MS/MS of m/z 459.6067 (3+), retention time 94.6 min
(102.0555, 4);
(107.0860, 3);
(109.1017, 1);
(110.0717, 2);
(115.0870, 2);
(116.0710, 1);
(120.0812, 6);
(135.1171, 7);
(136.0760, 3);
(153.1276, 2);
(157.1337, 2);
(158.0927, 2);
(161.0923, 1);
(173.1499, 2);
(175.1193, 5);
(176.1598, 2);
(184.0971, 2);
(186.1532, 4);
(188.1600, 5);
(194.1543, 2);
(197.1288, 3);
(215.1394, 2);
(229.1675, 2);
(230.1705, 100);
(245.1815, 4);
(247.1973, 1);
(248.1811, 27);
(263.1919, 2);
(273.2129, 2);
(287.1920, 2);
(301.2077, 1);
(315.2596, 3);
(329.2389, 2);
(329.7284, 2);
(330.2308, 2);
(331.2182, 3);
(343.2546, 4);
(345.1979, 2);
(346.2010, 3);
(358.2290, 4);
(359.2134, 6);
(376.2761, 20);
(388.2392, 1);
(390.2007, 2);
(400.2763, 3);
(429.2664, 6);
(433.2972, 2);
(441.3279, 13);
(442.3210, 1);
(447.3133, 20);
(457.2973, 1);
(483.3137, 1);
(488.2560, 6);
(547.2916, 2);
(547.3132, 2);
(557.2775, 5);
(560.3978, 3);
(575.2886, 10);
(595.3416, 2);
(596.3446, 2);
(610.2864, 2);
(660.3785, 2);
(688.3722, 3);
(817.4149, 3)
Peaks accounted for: 102.0555: immonium E, 230.1705: intact tag, 331.2182: a1, 359.2134: b1, 376.2761: y1, 447.3133: y2, 488.2560: b2, 547.2916: a3, 557.2775: b3-H2O, 560.3978: y3, 575.2886: b3, 660.3785: a4, 688.3722: b4, 817.4149: b5
First choice: (+229.16)-EESIEIAK(+229.16) [very high]
Modified residues: a TMT 6/10/11-plex tag on the N-terminus and a TMT 6/10/11-plex tag on K8
Error: +1.3 ppm
Order not shown by the fragments: none

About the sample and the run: Taxonomy: Emiliania huxleyi. Protein digestion was performed with trypsin. Note that the data were acquired on Q Exactive HF with HCD fragmentation.